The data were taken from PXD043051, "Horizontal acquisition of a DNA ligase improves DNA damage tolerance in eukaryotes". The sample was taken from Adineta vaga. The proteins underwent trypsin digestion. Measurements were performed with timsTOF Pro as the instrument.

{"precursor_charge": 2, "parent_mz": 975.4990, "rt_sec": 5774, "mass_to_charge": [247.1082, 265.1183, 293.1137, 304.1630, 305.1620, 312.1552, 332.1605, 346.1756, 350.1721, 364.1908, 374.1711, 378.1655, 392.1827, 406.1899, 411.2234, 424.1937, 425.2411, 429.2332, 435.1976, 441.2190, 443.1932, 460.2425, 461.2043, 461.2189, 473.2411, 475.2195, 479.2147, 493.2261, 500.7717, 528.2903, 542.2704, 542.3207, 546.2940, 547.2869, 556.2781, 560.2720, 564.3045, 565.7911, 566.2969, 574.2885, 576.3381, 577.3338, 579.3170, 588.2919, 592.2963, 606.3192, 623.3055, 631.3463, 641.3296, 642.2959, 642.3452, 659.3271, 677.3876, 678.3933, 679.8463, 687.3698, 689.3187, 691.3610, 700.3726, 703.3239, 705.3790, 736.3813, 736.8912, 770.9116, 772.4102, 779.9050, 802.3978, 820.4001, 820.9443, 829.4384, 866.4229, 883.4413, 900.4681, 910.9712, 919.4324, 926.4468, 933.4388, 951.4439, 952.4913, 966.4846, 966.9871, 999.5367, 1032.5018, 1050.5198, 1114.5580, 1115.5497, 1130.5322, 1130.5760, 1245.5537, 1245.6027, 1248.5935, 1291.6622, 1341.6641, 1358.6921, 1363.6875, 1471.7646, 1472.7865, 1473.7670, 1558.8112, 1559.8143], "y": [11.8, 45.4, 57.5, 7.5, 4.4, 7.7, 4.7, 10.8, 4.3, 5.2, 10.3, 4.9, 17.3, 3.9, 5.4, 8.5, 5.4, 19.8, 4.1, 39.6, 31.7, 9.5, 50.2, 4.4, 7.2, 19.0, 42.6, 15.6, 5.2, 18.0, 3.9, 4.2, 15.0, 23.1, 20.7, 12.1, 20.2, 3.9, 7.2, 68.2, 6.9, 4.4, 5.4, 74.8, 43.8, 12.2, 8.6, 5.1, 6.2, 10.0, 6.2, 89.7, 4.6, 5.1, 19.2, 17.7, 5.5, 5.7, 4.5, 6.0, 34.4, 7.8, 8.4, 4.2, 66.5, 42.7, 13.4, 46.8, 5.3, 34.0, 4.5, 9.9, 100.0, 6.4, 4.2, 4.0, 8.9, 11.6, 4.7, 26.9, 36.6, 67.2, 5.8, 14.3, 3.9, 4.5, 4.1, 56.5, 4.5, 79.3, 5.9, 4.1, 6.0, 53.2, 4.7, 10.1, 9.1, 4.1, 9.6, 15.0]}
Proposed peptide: EYVSLLDMVQLAFHER, 99%
Formula: C88H136N22O26S | Theoretical neutral mass: 1948.9717 Da | Precursor error: +6.0 ppm | Matched intensity: 79% | Bond coverage: 14 of 15 | Neutral mass: 1948.983 Da
Peak annotations: a(2) (265.1183), b(2) (293.1137), y(2) (304.1630), int YVS-H2O (332.1605), int YVS (350.1721), a(3) (364.1908), b(3)-H2O (374.1711), b(3) (392.1827), y(3)-NH3 (424.1937), int SLLD (429.2332), y(3) (441.2190), b(4)-H2O (461.2043), int LLDM (473.2411), b(4) (479.2147), a(5) (564.3045), y(9)++ (565.7911), b(5)-H2O (574.2885), y(4) (588.2919), b(5) (592.2963), y(10)++ (623.3055), y(5)-NH3 (642.2959), y(5) (659.3271), a(6) (677.3876), y(11)++ (679.8463), b(6)-H2O (687.3698), b(6) (705.3790), y(12)++ (736.3813), y(13)-H2O++ (770.9116), y(6) (772.4102), y(13)++ (779.9050), b(7)-H2O (802.3978), b(7) (820.4001), y(14)++ (829.4384), y(7)-NH3 (883.4413), y(7) (900.4681), y(15)++ (910.9712), b(8)-H2O (933.4388), b(8) (951.4439), precursor-H2O++ (966.4846), precursor-NH3++ (966.9871), y(8) (999.5367), b(9)-H2O (1032.5018), b(9) (1050.5198), y(9) (1130.5760), y(10) (1245.6027), b(11) (1291.6622), y(11)-NH3 (1341.6641), y(11) (1358.6921), y(12) (1471.7646), y(13) (1558.8112), y(13) isotope (1559.8143)